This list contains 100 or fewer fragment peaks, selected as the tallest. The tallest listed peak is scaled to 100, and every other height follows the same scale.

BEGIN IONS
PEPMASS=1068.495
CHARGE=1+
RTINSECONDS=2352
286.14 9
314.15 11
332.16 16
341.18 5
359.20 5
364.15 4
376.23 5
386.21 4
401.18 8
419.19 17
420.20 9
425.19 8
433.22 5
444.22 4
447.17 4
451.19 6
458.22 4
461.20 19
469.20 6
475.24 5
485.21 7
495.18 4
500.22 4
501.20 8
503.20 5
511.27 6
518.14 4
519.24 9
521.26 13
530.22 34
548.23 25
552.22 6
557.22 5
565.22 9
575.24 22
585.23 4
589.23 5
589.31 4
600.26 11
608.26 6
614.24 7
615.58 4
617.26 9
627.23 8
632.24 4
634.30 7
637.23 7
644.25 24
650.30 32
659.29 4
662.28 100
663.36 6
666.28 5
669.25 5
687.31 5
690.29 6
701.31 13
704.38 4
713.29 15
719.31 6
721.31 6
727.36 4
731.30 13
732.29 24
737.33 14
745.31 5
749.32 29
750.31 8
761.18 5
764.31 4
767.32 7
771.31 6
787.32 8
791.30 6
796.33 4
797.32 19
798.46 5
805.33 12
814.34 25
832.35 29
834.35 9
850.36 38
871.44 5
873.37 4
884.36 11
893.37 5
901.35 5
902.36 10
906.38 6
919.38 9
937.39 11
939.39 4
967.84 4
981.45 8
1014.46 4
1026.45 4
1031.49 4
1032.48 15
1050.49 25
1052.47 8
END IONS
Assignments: y5 at 521.26, y6 at 650.30, y7 at 737.33, y9 at 981.45, b3 at 332.16, b4 at 419.19, b5 at 548.23, b6 at 662.28, b7 at 749.32, b8 at 850.36, b9 at 937.39, b5-H2O at 530.22, b7-H2O at 731.30, b8-H2O at 832.35, b9-H2O at 919.38, a7 at 721.31, FSE internal at 364.15, PFSE internal at 461.20, PFSEN internal at 575.24, b4 isotope at 420.20, b7 isotope at 750.31
Top candidate: SPFSENSTSL (secure, 99%)
Modifications: none | Molecular formula: C45H69N11O19 | Calculated monoisotopic mass: 1067.4771 Da | Intensity explained: 44% | Bond coverage: 8 of 9 | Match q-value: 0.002 | Source protein: Inositol 1,4,5-trisphosphate-gated calcium channel ITPR3 (ITPR3, Q14573) | Position in protein: 1482-1491 | Neutral mass: 1067.488 Da

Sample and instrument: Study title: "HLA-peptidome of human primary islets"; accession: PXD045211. The sample was taken from Homo sapiens. Experimental condition: material: pancreatic islets; clinical group: non-diabetic donor; treatment: none (untreated); extract: HLA class I-bound peptides (W6/32 immunoprecipitation). No protease was used to prepare these peptides. Data were collected on timsTOF SCP.